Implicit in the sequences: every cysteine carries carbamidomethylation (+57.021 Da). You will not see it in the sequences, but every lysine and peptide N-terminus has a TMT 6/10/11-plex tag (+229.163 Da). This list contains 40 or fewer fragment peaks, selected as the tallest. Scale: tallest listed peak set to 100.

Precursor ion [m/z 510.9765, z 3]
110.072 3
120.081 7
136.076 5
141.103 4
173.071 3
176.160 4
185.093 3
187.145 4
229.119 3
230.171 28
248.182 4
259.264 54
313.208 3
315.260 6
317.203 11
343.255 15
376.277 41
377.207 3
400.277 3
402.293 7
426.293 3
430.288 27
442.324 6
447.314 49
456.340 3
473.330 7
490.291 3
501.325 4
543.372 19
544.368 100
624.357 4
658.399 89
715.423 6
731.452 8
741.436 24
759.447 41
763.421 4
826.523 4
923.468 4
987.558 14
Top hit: SILDTLDPAK
Match probability: 0.99
Alternatives: none in contention
Chemical formula: C63[13C]8H121N13[15N]2O21 | Calculated mass: 1529.9071 Da | Share of listed intensity explained: 73% | Protein's organism: Bacillus subtilis | Measured neutral mass: 1529.908 Da
What each peak is: 544.37 y3, 658.40 b4, 447.31 y2, 759.45 b5, 376.28 y1, 230.17 intact tag, 430.29 b2, 741.44 b5-H2O, 543.37 b3, 987.56 b7, 317.20 b1, 731.45 a5, 402.29 a2, 229.12 int LD

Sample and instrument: Sample: Bacillus subtilis PY79. Sample conditions: strain: PY79; material: mature spores; extract: high pH reversed-phase peptide fraction; fraction: 4. enzyme=trypsin. MS instrument: Orbitrap Fusion.